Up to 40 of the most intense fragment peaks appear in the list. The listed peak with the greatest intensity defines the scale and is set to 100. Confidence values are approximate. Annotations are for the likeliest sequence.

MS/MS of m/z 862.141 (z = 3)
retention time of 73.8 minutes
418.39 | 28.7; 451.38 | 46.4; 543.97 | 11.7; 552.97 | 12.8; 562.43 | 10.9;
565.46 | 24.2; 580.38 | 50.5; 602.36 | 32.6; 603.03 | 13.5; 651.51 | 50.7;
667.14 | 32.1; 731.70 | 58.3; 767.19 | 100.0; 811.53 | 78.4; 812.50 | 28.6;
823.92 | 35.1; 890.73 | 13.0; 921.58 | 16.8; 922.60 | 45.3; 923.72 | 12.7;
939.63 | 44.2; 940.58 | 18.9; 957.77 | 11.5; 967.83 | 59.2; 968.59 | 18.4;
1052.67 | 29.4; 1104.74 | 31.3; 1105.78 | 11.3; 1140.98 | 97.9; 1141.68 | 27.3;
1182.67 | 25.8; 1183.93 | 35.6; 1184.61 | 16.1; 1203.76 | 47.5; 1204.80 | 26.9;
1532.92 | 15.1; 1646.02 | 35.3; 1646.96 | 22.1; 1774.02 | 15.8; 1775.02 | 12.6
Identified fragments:
y1 451.38
y2 580.38
y3 651.51
y4 811.53
y5 939.63
y6 1052.67
b1 418.39
b2 565.46
b5 890.73
b7 1104.74
b7++ 552.97
b8 1203.76
b8++ 602.36
b9++ 667.14
b10++ 731.70
b11 1532.92
b11++ 767.19
b12 1646.02
b12++ 823.92
b13 1774.02
b14++ 967.83
y5-H2O 921.58
y5-NH3 922.60
y2-H2O or y7++ 562.43
y4 isotope 812.50
y5-NH3 isotope 923.72
y5 isotope 940.58
b7 isotope 1105.78
b8 isotope 1204.80
b12 isotope 1646.96
b13 isotope 1775.02
Peptide: (+304.21)-IFPVETLVEEAIQC(+57.02)AEK(+304.21) (firm)
Modifications: an iTRAQ 8-plex tag on the N-terminus, carbamidomethylation on C14 and an iTRAQ 8-plex tag on K17; Protein match: Enoyl-CoA hydratase, mitochondrial (Echs1, P14604); Protein positions: 212-228; Order not shown by the fragments: P3-E5, T6-L7

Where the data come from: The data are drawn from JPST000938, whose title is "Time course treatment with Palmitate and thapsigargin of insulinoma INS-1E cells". Species sampled: Rattus rattus. Sample conditions: material: INS-1E insulinoma cells; strain: INS-1E. Proteins were cut into peptides with trypsin. MS2 spectra: CID, acquired on LTQ Orbitrap Velos. Fragment m/z values are accurate only to about 0.5.